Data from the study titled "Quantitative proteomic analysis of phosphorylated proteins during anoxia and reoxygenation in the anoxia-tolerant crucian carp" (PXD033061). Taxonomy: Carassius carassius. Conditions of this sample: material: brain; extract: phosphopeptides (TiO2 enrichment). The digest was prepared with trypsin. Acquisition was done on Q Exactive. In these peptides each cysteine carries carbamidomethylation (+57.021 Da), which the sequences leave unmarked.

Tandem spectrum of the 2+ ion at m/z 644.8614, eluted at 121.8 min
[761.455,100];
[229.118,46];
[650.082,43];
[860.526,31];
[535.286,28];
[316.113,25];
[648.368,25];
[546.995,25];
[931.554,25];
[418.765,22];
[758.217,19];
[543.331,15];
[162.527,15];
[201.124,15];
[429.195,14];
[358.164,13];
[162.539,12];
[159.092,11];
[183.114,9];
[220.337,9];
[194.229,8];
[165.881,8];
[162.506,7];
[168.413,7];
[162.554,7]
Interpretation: LDEAVLLTWTK
Est. probability: 0.99
Mods: none
Formula: C60H97N13O18
Calculated monoisotopic mass: 1287.7075 Da
Intensity explained: 62%
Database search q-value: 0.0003
Neutral mass: 1287.708 Da
Peak assignments:
m/z 159.092: imm. W
m/z 201.124: a2
m/z 229.118: b2
m/z 316.113: internal DEA
m/z 358.164: b3
m/z 429.195: b4
m/z 535.286: y4
m/z 648.368: y5
m/z 761.455: y6
m/z 860.526: y7
m/z 931.554: y8